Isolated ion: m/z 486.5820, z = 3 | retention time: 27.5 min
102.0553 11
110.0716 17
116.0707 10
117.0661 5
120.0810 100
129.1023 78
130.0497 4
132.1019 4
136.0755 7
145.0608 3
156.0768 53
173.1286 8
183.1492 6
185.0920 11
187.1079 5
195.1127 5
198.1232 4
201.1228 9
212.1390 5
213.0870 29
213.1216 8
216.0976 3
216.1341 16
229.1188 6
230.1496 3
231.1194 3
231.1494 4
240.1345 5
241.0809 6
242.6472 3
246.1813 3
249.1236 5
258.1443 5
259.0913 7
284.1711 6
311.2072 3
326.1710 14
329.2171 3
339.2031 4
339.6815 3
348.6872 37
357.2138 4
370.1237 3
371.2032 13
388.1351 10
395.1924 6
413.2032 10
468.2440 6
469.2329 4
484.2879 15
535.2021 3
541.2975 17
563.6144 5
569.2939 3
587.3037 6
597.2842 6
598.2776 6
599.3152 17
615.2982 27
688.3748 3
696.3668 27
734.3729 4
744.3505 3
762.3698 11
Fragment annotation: [(156.08, "y1"), (284.17, "y2"), (371.20, "y3"), (484.29, "y4"), (242.65, "y4(2+)"), (599.32, "y5"), (696.37, "y6"), (348.69, "y6(2+)"), (357.21, "b3"), (615.30, "b5"), (762.37, "b6"), (339.68, "y6-H2O(2+)"), (339.20, "b3-H2O"), (468.24, "b4-H2O"), (469.23, "b4-NH3"), (597.28, "b5-H2O"), (598.28, "b5-NH3"), (744.35, "b6-H2O"), (329.22, "a3"), (587.30, "a5"), (734.37, "a6"), (173.13, "int. LS-CO"), (185.09, "int. PD-CO"), (198.12, "int. SK-H2O"), (201.12, "int. LS"), (213.09, "int. PD"), (216.13, "int. SK"), (229.12, "int. VE"), (241.08, "int. EE-H2O"), (259.09, "int. EE"), (326.17, "int. PDL"), (370.12, "int. EEE-H2O"), (388.14, "int. EEE"), (413.20, "int. PDLS"), (535.20, "int. EEEF"), (541.30, "int. PDLSK"), (102.06, "immonium E"), (110.07, "immonium H"), (120.08, "immonium F")]
Candidate sequences:
1. KVEEEFPDLSKH [0.98]
Molecular formula: C65H100N16O22; Theoretical neutral mass: 1456.7198 Da; Cleavages seen: 8 of 11; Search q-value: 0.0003; Precursor neutral mass: 1456.724 Da

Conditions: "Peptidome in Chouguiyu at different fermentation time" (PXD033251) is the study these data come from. Species of origin: Siniperca chuatsi. The sample: material: fermented fish (Chouguiyu); treatment: spontaneous fermentation; time: 8 days fermentation; extract: peptide extract (0.01 M HCl, ethanol deproteinised). No enzymatic digestion preceded the measurement of these peptides. The fragmentation method was HCD, and the measurements were made on Q Exactive HF.